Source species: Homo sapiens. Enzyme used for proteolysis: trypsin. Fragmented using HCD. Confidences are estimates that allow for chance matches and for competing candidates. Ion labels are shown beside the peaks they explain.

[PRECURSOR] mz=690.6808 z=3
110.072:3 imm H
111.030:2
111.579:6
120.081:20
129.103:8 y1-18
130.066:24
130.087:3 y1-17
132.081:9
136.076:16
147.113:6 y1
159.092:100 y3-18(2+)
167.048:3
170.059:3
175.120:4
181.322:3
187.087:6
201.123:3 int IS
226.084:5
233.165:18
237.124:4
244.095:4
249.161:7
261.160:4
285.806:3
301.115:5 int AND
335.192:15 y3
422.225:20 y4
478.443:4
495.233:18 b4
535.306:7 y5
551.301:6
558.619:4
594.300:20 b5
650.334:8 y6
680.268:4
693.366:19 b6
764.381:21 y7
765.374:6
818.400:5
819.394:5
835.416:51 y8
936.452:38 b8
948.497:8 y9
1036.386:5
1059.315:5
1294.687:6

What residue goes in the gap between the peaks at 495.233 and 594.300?
Gap: 99.067 | Match: valine (V) | Residue mass: 99.068

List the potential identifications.
(carb)-SNIHVVNEWIANDISSTK
Conf.: 99%

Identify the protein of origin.
Nicotinamide/nicotinic acid mononucleotide adenylyltransferase 1 (NMNAT1, Q9HAN9), residues 208 to 225.